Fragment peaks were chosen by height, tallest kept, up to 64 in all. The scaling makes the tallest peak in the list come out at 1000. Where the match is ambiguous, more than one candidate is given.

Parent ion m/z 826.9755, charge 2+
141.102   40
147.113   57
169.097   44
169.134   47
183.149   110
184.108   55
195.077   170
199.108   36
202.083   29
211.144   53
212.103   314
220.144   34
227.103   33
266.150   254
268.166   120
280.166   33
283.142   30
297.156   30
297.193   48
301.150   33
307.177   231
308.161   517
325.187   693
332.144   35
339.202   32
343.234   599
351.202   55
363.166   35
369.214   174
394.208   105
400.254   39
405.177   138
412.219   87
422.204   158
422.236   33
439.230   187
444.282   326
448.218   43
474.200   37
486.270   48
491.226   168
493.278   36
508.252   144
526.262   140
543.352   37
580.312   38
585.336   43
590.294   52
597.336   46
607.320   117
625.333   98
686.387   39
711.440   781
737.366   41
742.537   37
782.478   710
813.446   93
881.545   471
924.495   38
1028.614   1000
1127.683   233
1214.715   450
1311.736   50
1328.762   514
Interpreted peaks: 147.113 -> y1 +K | 343.234 -> y3 +PV | 444.282 -> y4 +T | 543.352 -> y5 +V | 711.440 -> y7 +PA | 782.478 -> y8 +A | 881.545 -> y9 +V | 1028.614 -> y10 +F | 1127.683 -> y11 +V | 1214.715 -> y12 +S | 1328.762 -> y13 +N | 212.103 -> b2 +NP | 325.187 -> b3 +L | 439.230 -> b4 +N | 526.262 -> b5 +S | 625.333 -> b6 +V | 1311.736 -> y13-NH3 | 195.077 -> b2-NH3 | 307.177 -> b3-H2O | 308.161 -> b3-NH3 | 422.204 -> b4-NH3 | 508.252 -> b5-H2O | 607.320 -> b6-H2O | 924.495 -> b9-H2O | 184.108 -> a2 | 297.193 -> a3 | 597.336 -> a6 | 141.102 -> int(AP-CO) | 169.097 -> int(AP) | 183.149 -> int(PL-CO) | 199.108 -> int(TP) | 202.083 -> int(NS) | 211.144 -> int(PL) | 268.166 -> int(VAP) | 283.142 -> int(NSV-H2O) | 301.150 -> int(NSV) | 339.202 -> int(VAPA) | 369.214 -> int(PAVT) | 412.219 -> int(PLNS) | 448.218 -> int(NSVF)
Proposed peptide: NPLNSVFVAPAVTPVK - 99%
PTMs: none | Calculated mass: 1651.9297 Da | Cleavages seen: 12 of 15 | Organism: Mus musculus

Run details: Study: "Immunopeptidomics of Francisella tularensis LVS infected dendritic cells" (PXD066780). The peptides under study were measured in the absence of a protease digestion step. Instrument for these spectra: Q Exactive.